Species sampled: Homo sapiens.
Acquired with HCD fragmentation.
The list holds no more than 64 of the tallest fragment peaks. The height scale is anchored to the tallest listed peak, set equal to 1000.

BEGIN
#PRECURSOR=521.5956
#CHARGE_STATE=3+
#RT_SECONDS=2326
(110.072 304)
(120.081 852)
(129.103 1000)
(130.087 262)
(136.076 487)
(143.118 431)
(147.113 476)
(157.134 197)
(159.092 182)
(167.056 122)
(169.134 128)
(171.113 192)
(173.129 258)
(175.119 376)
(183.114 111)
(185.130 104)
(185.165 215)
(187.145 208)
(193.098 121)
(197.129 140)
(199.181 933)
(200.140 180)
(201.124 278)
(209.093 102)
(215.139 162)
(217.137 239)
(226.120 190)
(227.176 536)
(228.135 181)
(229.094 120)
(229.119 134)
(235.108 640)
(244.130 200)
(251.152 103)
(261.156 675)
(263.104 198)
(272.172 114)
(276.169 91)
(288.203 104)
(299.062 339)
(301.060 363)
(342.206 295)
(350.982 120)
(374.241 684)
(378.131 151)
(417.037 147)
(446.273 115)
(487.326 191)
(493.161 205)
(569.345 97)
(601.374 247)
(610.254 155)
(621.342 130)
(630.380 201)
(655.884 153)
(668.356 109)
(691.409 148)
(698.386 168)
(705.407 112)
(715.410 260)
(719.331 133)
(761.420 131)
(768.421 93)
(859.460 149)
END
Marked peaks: {"120.081": "Imm-F", "129.103": "y1-H2O", "130.087": "y1-NH3", "147.113": "y1", "199.181": "a2", "227.176": "b2", "244.130": "y2-NH3", "261.156": "y2", "342.206": "b3", "374.241": "y3", "378.131": "internal-DFD", "487.326": "y4", "493.161": "internal-DFDD", "601.374": "y5", "698.386": "y6-NH3", "715.410": "y6", "719.331": "b6"}
Ranked matches:
#1 IIDFDDENNIINK (high)
Modified residues: none; Elemental formula: C68H107N17O25; Bond coverage: 9 of 12; Protein: EARP and GARP complex-interacting protein 1 (EIPR1, Q53HC9); Position in protein: 45-57